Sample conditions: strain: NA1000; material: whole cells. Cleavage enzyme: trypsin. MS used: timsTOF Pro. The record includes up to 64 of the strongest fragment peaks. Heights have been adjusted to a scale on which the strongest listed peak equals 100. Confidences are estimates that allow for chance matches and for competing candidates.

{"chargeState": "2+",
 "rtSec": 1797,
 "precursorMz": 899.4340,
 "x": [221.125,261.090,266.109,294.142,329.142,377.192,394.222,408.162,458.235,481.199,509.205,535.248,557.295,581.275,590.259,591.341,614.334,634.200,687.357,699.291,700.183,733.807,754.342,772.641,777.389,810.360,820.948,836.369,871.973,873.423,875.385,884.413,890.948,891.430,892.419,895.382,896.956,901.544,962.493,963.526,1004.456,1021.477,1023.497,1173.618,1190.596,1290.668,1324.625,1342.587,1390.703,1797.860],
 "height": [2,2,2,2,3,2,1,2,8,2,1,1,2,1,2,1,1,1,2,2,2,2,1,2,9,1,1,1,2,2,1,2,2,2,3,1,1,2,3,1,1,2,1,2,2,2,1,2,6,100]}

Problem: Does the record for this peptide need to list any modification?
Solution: None to report.

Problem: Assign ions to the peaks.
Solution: y4 (458.235), y5 +V (557.295), y7 +GY (777.389), y9 +GK (962.493), y11 +NN (1190.596), y13 +TV (1390.703), b2 +ME (261.090), b3 +F (408.162), b4 +T (509.205), b7 +VNN (836.369), b9 +GK (1021.477), b5-H2O (590.259), b9-NH3 (1004.456), precursor (1797.860)

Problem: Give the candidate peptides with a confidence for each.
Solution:
- MEFTVNNGKGYVPADR - 99%

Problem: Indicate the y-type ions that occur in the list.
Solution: y4, y5, y7, y9, y11 and y13.

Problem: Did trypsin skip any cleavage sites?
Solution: Missed cleavage count: 1; located after K9.